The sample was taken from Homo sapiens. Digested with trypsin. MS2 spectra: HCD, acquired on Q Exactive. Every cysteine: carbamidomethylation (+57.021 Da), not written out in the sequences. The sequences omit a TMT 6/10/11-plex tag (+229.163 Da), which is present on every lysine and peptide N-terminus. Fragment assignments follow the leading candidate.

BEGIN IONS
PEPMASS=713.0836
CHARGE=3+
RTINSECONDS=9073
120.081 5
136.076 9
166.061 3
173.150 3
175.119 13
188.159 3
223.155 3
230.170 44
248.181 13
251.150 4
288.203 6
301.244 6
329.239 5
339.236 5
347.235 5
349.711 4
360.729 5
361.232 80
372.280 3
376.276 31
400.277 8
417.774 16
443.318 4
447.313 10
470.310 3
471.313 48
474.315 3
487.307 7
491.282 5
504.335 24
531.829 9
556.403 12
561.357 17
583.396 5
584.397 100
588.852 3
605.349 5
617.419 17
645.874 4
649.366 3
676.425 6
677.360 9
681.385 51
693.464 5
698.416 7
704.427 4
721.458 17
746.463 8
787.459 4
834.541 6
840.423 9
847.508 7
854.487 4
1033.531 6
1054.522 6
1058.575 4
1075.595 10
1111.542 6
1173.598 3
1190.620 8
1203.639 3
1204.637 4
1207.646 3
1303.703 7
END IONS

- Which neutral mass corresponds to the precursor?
  Neutral mass: 2136.229 Da; formula: (m/z − 1.00728) × 3.

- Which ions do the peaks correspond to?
  - internal-IH-28, 223.155
- tag ion, 230.170
- internal-IH, 251.150
- b5^2, 361.232
- a2, 372.280
- y1, 376.276
- b2, 400.277
- b6^2, 417.774
- a3, 443.318
- b3, 471.313
- b7^2, 474.315
- y2-17, 487.307
- y2, 504.335
- b8^2, 531.829
- a4, 556.403
- b4, 584.397
- b10^2, 588.852
- y3, 617.419
- b11^2, 645.874
- a5, 693.464
- b5, 721.458
- y4, 746.463
- b6, 834.541
- y5, 847.508
- y8-17, 1058.575
- y8, 1075.595
- y9-17, 1173.598
- y9, 1190.620
- y10, 1303.703

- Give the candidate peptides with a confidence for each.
  GLAIHLLDGGNTEIQK
Confidence in the match: 99%
Other possibilities: nothing close